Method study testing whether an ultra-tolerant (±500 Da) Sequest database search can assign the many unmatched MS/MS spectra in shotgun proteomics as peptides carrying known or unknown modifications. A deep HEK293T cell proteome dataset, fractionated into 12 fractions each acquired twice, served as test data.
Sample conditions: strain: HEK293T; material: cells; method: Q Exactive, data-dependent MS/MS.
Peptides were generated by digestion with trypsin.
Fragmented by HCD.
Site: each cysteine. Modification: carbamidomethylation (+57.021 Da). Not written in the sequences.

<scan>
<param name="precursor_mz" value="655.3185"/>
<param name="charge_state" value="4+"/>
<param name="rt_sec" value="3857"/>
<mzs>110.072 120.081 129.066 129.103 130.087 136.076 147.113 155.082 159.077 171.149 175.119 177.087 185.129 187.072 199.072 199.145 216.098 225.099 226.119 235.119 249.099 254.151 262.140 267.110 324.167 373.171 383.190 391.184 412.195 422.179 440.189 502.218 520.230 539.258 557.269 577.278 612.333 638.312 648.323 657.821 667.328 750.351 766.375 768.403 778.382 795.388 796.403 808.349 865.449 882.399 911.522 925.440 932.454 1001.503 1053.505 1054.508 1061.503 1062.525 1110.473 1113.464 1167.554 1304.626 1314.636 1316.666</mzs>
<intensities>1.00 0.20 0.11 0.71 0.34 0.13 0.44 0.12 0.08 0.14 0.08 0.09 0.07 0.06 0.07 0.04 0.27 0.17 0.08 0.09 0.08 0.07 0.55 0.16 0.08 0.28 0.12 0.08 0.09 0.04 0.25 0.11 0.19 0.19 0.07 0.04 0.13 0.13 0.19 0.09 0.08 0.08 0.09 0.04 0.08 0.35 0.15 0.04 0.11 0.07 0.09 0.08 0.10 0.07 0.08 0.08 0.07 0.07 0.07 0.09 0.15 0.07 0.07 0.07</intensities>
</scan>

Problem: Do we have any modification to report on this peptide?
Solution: No, nothing to report.

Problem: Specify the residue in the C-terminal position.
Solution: Lysine [K].

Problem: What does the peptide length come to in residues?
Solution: 22 amino acid residues.

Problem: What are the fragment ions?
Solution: 147.113 [y1] | 262.140 [y2] | 391.184 [y3] | 520.230 [y4] | 648.323 [y5] | 795.388 [y6] | 932.454 [y7] | 1061.503 [y8] | 1314.636 [y11] | 657.821 [y11++] | 216.098 [b2] | 440.189 [b4] | 539.258 [b5] | 796.403 [b7] | 925.440 [b8] | 1167.554 [b10] | 1304.626 [b11] | 129.103 [y1-H2O] | 130.087 [y1-NH3] | 373.171 [y3-H2O] | 502.218 [y4-H2O] | 199.072 [b2-NH3] | 422.179 [b4-H2O] | 778.382 [b7-H2O] | 412.195 [a4] | 768.403 [a7] | 155.082 [int PG] | 225.099 [int SH] | 235.119 [int HP] | 249.099 [int EH-H2O] | 254.151 [int PGV] | 267.110 [int EH] | 324.167 [int SHV] | 383.190 [int PGVE] | 110.072 [immonium H] | 120.081 [immonium F]

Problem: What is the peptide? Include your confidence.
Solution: TNSHVKEELEHPGVEHFKEEDK (very strong)